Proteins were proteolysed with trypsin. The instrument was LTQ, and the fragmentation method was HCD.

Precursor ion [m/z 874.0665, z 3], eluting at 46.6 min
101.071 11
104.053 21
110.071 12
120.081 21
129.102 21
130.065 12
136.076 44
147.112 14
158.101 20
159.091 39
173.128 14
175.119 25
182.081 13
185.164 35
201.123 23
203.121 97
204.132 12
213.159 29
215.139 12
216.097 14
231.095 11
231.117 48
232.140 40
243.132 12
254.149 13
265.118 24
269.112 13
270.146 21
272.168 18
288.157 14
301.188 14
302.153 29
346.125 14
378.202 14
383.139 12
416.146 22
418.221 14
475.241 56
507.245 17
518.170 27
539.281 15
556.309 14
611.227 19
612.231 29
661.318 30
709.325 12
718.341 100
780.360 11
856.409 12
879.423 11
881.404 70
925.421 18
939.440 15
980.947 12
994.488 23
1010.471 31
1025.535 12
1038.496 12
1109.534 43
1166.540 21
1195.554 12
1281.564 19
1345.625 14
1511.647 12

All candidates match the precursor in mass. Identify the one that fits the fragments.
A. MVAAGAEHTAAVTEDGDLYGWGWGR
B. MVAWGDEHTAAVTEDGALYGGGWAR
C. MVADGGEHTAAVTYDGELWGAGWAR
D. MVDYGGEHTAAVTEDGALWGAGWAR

Best fit: A
The b and y ions that match come to 16 for A, 5 for B, 4 for C and 3 for D.

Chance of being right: 0.99
Peak labels:
* 104.053 = M immonium
* 110.071 = H immonium
* 136.076 = Y immonium
* 159.091 = W immonium
* 173.128 = int. VT-CO
* 175.119 = y1+
* 201.123 = int. VT
* 203.121 = a2+
* 231.095 = int. TE
* 231.117 = b2+
* 232.140 = y2+
* 302.153 = b3+
* 346.125 = int. TED
* 418.221 = y3+
* 475.241 = y4+
* 661.318 = y5+
* 718.341 = y6+
* 881.404 = y7+
* 939.440 = b10+
* 994.488 = y8+
* 1010.471 = b11+
* 1109.534 = b12+
* 1166.540 = y10+
* 1281.564 = y11+
* 1511.647 = y13+